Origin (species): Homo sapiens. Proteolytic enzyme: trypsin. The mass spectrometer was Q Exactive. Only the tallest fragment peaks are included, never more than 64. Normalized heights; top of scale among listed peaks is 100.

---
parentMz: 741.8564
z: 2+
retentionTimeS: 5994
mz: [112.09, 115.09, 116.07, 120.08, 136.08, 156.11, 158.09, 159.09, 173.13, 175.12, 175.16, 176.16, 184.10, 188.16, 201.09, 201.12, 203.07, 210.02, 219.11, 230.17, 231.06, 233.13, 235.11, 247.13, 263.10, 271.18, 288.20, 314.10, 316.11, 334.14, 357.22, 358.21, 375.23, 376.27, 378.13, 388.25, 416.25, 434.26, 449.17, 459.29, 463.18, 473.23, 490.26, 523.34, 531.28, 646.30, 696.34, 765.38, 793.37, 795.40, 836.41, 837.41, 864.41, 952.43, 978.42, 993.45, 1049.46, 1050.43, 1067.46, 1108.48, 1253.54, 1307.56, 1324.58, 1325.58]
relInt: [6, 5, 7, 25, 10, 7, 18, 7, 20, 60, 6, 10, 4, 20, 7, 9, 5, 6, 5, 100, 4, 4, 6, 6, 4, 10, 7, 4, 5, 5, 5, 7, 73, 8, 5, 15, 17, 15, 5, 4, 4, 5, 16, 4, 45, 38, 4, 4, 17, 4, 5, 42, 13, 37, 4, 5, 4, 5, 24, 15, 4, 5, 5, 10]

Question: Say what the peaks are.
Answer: imm. R-NH3 at 112.09 | imm. F at 120.08 | y1-NH3 at 158.09 | imm. W at 159.09 | SL-CO internal at 173.13 | y1 at 175.12 | AE internal at 201.09 | SL internal at 201.12 | DS internal at 203.07 | FA internal at 219.11 | cleaved tag at 230.17 | N(+0.98)D internal at 231.06 | DF-CO internal at 235.11 | DF internal at 263.10 | y2-NH3 at 271.18 | y2 at 288.20 | AED internal at 316.11 | DFA internal at 334.14 | y3-H2O at 357.22 | y3-NH3 at 358.21 | y3 at 375.23 | N(+0.98)DF internal at 378.13 | a1 at 388.25 | b1 at 416.25 | N(+0.98)DFA internal at 449.17 | DFAE internal at 463.18 | y4-NH3 at 473.23 | y4 at 490.26 | b2 at 531.28 | b3 at 646.30 | a4 at 765.38 | b4 at 793.37 | a5 at 836.41 | y7 at 837.41 | b5 at 864.41 | y8 at 952.43 | b6 at 993.45 | y9-H2O at 1049.46 | y9-NH3 at 1050.43 | y9 at 1067.46 | b7 at 1108.48

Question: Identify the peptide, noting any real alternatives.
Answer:
#1 (+229.16)-WN(+0.98)DFAEDSLR	99%

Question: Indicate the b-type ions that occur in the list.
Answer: b1, b2, b3, b4, b5, b6 and b7.

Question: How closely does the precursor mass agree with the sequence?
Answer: Theoretical m/z 741.8568; mass error -0.5 ppm.

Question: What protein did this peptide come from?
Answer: Dynamin-like GTPase OPA1, mitochondrial (OPA1, O60313), residues 714 to 723.

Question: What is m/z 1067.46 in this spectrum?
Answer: m/z 1067.46 is y9: the last 9 residues (NDFAEDSLR), charge 1+.